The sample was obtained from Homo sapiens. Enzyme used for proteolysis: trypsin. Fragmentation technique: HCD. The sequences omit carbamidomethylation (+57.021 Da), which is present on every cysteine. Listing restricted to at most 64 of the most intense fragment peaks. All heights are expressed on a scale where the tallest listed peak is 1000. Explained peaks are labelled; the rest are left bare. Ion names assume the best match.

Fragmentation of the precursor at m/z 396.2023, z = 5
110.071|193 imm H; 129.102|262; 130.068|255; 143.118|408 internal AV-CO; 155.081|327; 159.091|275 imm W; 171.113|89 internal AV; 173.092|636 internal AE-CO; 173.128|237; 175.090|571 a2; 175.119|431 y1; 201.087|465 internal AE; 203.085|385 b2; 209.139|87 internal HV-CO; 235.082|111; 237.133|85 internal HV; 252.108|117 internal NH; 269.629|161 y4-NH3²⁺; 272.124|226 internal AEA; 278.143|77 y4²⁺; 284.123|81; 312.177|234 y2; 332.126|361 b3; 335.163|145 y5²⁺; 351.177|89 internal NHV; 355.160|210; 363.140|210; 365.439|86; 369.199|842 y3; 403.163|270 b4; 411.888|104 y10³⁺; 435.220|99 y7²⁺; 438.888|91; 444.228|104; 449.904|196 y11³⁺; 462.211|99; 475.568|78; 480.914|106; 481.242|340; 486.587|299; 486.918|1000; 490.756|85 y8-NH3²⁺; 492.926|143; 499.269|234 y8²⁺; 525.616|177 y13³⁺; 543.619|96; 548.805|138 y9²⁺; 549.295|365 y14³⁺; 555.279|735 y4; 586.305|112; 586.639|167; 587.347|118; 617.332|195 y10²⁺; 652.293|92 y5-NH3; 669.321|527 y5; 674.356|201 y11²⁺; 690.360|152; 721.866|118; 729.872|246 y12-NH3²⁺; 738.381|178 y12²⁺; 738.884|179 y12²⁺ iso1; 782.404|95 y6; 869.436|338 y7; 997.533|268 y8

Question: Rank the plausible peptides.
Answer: MAEAVQNHVKSLNWGHR (high)

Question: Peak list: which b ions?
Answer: b2, b3 and b4.

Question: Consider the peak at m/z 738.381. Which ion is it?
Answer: Ion: y12²⁺. m/z: 738.381. Corresponds to the last 12 residues (QNHVKSLNWGHR), charge 2+.

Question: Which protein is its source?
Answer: Thioredoxin reductase 2, mitochondrial (TXNRD2, Q9NNW7), residues 128 to 144.

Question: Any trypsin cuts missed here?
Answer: 1 in total, after K10.